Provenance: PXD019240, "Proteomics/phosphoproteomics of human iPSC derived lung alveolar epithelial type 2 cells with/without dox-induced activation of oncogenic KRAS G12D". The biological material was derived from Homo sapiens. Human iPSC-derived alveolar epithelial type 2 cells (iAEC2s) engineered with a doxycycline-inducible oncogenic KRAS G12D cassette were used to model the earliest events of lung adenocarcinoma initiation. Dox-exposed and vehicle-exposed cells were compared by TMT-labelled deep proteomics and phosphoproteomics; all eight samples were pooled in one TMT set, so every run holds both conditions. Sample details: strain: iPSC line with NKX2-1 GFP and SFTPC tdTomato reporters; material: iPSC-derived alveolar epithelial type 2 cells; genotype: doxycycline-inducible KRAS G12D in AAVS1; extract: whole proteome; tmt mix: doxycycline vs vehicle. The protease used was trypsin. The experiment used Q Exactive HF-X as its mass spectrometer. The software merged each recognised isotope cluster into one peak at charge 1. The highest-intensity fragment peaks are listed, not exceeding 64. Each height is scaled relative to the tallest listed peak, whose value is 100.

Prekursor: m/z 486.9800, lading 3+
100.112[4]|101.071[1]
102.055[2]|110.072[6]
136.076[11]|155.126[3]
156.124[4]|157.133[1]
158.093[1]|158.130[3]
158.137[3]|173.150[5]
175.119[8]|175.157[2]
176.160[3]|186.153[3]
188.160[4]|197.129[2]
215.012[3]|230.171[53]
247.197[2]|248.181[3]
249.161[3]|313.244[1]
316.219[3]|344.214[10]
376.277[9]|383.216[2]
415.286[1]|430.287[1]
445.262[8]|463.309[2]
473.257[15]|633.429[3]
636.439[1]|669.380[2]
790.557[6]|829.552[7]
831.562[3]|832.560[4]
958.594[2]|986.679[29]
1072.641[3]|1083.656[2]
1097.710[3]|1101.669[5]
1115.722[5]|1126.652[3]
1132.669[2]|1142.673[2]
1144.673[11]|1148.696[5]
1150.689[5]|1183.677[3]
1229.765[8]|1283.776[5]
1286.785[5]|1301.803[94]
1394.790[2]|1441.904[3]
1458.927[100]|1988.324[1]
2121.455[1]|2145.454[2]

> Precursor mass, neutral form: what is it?
1457.918 Da, found by subtracting 1.00728 from the m/z and multiplying the difference by 3.

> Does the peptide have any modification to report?
Yes. Reportable: a TMT 6/10/11-plex tag on the N-terminus, a TMT 6/10/11-plex tag on K6 and a TMT 6/10/11-plex tag on K7.

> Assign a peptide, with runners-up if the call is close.
(tmt)-NEPVGK(tmt)K(tmt) (0.90)

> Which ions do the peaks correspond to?
Imm-E = 102.055, intact tag = 230.171, a1 = 316.219, b1 = 344.214, y1 = 376.277, a2 = 445.262, b2 = 473.257, b4 = 669.380, y3 = 790.557, y5 = 986.679, b6 = 1083.656, y6-H2O = 1097.710, y6 = 1115.722, prec = 1458.927

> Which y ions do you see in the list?
y1, y3, y5 and y6.